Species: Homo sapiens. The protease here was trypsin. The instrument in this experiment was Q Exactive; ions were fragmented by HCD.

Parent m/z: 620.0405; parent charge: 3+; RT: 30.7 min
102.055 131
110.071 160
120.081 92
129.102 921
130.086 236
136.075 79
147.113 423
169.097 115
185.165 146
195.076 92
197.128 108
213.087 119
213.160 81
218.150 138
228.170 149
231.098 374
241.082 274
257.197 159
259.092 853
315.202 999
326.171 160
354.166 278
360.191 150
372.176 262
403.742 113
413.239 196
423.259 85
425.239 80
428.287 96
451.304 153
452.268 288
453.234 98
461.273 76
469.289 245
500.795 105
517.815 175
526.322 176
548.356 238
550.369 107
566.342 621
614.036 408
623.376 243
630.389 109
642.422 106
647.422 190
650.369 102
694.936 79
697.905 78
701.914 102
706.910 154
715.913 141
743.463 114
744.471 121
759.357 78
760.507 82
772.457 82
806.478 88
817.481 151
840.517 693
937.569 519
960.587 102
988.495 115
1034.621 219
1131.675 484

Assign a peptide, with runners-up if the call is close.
{"EEIVKKPPPPTTLIPAK": "very strong, 99%"}

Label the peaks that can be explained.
{"y3": 315.20, "y1-H2O": 129.10, "b2": 259.09, "y8": 840.52, "y11++": 566.34, "y9": 937.57, "y11": 1131.68, "y1": 147.11, "precursor-H2O+++": 614.04, "a2": 231.10, "b8-H2O++": 452.27, "b3-H2O": 354.17, "b2-H2O": 241.08, "b3": 372.18, "y9++": 469.29, "int. PPTTLI": 623.38, "y1-NH3": 130.09, "y10": 1034.62, "int. PTTL": 413.24, "int. PTTLI": 526.32, "y10++": 517.82, "int. KK": 257.20, "b13-H2O++": 706.91, "int. KKPP": 451.30, "int. VK": 228.17, "int. IV-CO": 185.17, "b13++": 715.91, "y2": 218.15, "a1": 102.06, "int. PA": 169.10, "y7": 743.46, "b7-H2O++": 403.74, "y12++": 630.39, "y6": 642.42, "b9-H2O++": 500.80, "b12-H2O++": 650.37, "b4-H2O": 453.23, "y4": 428.29, "b7-H2O": 806.48, "b14++": 772.46, "int. IV": 213.16, "b8++": 461.27}

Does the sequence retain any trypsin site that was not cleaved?
1 in total, after K5.

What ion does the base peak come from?
m/z 315.202 corresponds to y3, i.e. the last 3 residues (PAK), charge 1+.

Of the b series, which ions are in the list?
b2, b3, b8, b13 and b14.